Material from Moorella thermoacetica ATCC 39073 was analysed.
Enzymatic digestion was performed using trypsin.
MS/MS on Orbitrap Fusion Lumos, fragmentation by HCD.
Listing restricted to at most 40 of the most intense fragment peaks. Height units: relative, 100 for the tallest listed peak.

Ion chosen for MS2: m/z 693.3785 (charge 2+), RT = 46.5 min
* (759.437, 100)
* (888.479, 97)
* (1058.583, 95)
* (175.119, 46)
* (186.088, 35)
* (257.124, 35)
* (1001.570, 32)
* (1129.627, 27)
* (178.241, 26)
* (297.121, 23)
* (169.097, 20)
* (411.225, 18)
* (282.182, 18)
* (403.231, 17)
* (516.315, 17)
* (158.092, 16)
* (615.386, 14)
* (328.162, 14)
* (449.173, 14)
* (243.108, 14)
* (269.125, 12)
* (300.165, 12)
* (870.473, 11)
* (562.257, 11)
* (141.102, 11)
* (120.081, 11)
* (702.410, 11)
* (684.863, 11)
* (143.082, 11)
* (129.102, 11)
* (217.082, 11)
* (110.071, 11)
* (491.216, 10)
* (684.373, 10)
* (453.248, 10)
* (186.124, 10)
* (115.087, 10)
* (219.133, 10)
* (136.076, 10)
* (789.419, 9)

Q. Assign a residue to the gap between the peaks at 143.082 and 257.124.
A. The step is 114.042; asparagine (N) has residue mass 114.043 and matches it.

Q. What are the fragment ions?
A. 115.09 a2 | 143.08 b2 | 158.09 y1-NH3 | 175.12 y1 | 186.09 internal-AN | 243.11 internal-NAG | 257.12 b3 | 300.17 a4 | 328.16 b4 | 403.23 y3 | 516.32 y4 | 615.39 y5 | 684.37 p-H2O^2 | 684.86 p-NH3^2 | 702.41 y6 | 759.44 y7 | 870.47 y8-H2O | 888.48 y8 | 1001.57 y9 | 1058.58 y10 | 1129.63 y11

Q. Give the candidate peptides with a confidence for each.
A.
1. AANAGLEGSVIVER: 0.90

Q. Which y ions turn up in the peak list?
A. y1, y3, y4, y5, y6, y7, y8, y9, y10 and y11.

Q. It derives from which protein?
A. Chaperonin GroEL 1 (groEL1, Q2RL13), residues 453 to 466; the same sequence is also encoded elsewhere (other genes: 1).

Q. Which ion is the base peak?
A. Peak m/z 759.437 -> y7: the last 7 residues (GSVIVER), charge 1+.